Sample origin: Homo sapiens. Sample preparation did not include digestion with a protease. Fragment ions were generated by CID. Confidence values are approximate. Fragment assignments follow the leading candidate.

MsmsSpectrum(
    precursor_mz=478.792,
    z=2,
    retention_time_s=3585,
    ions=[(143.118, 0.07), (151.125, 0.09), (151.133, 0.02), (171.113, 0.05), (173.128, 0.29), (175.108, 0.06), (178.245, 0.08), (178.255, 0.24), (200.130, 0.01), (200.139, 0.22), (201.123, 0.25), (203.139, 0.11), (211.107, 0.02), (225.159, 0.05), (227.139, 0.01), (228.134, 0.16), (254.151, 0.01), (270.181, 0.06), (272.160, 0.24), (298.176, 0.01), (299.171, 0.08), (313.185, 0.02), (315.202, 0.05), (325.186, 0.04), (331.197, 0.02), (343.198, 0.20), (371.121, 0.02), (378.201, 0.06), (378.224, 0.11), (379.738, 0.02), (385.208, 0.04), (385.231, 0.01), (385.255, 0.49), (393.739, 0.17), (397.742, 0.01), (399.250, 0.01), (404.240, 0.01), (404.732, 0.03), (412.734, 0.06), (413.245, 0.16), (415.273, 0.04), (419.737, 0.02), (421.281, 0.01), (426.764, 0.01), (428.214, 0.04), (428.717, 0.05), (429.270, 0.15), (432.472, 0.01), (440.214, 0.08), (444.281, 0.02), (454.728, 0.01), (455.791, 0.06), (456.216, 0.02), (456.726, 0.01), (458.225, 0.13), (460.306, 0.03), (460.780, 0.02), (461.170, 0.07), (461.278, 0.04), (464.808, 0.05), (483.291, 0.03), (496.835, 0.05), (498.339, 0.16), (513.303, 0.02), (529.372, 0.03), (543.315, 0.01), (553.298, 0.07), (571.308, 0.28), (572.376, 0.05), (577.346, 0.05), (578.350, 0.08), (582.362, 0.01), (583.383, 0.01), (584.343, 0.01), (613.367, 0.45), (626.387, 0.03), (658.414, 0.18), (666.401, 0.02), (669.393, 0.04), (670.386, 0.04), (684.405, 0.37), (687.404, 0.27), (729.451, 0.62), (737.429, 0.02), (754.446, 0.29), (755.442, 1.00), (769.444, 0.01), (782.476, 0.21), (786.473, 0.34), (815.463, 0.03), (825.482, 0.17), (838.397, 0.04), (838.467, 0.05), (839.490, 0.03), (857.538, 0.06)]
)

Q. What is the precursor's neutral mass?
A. It comes to 955.569 Da, via (m/z − 1.00728) × 2.

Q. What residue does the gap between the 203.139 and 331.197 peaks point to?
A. The step is 128.058; glutamine (Q) has residue mass 128.059 and matches it.

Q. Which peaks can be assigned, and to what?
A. y2 +AL 203.14, y3 +Q 331.20, y4 +L 444.28, y5 +K 572.38, y6 +D 687.40, y7 +V 786.47, y7²⁺ 393.74, b2 +GL 171.11, b3 +V 270.18, b4 +D 385.21, b5 +K 513.30, b6 +L 626.39, b7 +Q 754.45, b8 +A 825.48, b8²⁺ 413.25, y3-H2O 313.19, y6-H2O 669.39, y7-NH3 769.44, b8-H2O²⁺ 404.24, b8-NH3²⁺ 404.73, a2 143.12

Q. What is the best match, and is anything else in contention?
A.
1. GLVDKLQAL, 0.99
Probable co-eluting peptide: SLAADIPRL [z=2] - b2 201.12, b3 272.16, b4 343.20, y3 385.26, b5 458.23, y4 498.34, b6 571.31, y5 613.37, y6 684.41, y7 755.44